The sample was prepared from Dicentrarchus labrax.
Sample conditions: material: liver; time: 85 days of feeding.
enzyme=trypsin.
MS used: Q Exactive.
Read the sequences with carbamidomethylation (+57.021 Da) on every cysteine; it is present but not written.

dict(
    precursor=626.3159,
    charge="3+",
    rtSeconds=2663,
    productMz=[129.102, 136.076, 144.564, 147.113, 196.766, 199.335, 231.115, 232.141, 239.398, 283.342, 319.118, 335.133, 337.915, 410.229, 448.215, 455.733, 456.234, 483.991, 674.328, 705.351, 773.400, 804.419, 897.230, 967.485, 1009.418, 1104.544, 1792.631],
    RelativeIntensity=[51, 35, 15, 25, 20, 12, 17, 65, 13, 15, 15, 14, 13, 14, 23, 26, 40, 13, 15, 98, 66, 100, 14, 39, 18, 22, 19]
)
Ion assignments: 232.14 y2 +GR; 448.22 y4 +TD; 705.35 y7 +GSL; 804.42 y8 +V; 967.49 y9 +Y; 1104.54 y10 +H; 674.33 b6; 773.40 b7 +V; 455.73 b8++ +H; 136.08 imm. Y
Match: KGQTCVVHYVGSLTDGR (90%)
Elemental formula: C79H129N25O26S
Monoisotopic mass: 1875.9261 Da
Precursor error: -0.1 ppm
Share of listed intensity explained: 60%
Bond coverage: 7 of 16
Source protein: peptidylprolyl isomerase (fkbp1ab, A0A8P4KH14)
Neutral mass: 1875.926 Da